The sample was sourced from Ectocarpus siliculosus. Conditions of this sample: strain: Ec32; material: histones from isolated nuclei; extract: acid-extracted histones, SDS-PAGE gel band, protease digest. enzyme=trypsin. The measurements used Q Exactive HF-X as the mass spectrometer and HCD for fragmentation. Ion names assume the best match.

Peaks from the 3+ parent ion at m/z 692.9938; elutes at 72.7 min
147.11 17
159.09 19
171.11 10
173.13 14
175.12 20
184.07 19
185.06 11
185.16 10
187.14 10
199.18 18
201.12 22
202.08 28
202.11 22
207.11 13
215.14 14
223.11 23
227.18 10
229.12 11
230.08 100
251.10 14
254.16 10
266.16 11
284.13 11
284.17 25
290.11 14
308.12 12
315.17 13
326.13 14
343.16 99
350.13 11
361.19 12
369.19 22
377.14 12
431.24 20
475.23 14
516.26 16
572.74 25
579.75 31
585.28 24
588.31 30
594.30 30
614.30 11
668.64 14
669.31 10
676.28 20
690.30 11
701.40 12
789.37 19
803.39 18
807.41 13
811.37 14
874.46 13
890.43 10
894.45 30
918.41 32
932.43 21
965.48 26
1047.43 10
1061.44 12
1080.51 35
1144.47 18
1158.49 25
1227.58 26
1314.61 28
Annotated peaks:
  147.11 y_1+
  171.11 IG internal
  199.18 LI-CO internal
  201.12 DL-CO internal
  202.08 a_2+
  223.11 SY-CO internal
  227.18 LI internal
  229.12 DL internal
  230.08 b_2+
  251.10 SY internal
  266.16 y_2-H2O+
  284.17 y_2+
  290.11 GSY-H2O internal
  308.12 GSY internal
  315.17 a_3+
  326.13 b_3-NH3+
  343.16 b_3+
  350.13 SFD internal
  431.24 y_3+
  594.30 y_4+
  614.30 y_10++
  807.41 y_6+
  811.37 y_14++
  894.45 y_7+
  965.48 y_8+
  1080.51 y_9+
  1227.58 y_10+
  1314.61 y_11+
Peptide: NDLIGSYSFDASNVYFHK - high, 99%
PTMs: none | Calculated mass: 2075.9589 Da | Intensity explained: 53% | Bond coverage: 13 of 17 | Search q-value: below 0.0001 | Protein match: C2 domain-containing protein (Esi_0145_0021, D8LF91) | Protein positions: 455-472 | Species: Ectocarpus siliculosus | Order taken from the database: N1-D2, G5-Y7, N13-V14